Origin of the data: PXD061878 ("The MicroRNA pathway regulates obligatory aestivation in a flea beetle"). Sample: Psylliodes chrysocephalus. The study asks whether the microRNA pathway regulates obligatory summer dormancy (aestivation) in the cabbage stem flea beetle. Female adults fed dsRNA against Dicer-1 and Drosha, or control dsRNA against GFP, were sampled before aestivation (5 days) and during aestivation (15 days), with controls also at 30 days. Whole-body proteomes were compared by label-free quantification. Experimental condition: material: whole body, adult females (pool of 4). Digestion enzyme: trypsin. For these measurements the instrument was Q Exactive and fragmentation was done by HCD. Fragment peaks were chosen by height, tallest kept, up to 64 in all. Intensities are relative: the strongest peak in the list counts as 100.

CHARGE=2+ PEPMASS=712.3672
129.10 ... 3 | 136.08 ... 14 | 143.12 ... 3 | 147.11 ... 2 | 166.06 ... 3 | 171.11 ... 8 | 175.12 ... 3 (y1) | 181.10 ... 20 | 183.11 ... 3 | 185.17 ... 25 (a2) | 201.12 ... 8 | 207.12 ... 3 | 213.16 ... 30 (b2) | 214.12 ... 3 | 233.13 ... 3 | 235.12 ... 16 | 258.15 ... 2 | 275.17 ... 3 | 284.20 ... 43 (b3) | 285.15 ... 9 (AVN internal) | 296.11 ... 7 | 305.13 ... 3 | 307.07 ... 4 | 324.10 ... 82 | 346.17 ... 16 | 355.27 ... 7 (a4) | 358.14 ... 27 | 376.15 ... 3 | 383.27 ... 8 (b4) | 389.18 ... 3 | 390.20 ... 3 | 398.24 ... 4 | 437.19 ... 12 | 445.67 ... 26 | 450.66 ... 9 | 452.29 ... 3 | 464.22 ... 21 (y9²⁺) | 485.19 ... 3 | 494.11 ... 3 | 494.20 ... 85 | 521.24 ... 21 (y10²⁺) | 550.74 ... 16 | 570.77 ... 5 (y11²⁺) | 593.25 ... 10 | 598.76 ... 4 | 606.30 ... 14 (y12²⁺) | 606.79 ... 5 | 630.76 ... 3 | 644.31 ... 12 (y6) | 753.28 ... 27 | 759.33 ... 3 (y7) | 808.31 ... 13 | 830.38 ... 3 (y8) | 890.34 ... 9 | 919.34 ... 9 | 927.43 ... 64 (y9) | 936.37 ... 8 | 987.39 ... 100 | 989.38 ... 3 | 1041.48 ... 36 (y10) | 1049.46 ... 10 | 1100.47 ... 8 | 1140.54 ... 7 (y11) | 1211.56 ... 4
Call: LVAVNPADSHSASR
Estimated confidence: confident, 99%
Modified residues: none; Chemical formula: C59H98N20O21; Mass error: -1.2 ppm; Bonds covered: 8 of 13; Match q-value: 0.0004; From protein: Vinculin (PSYICH_LOCUS3225, A0A9P0G8R2); Protein positions: 696-709; Organism: Psylliodes chrysocephalus; Precursor neutral mass: 1422.720 Da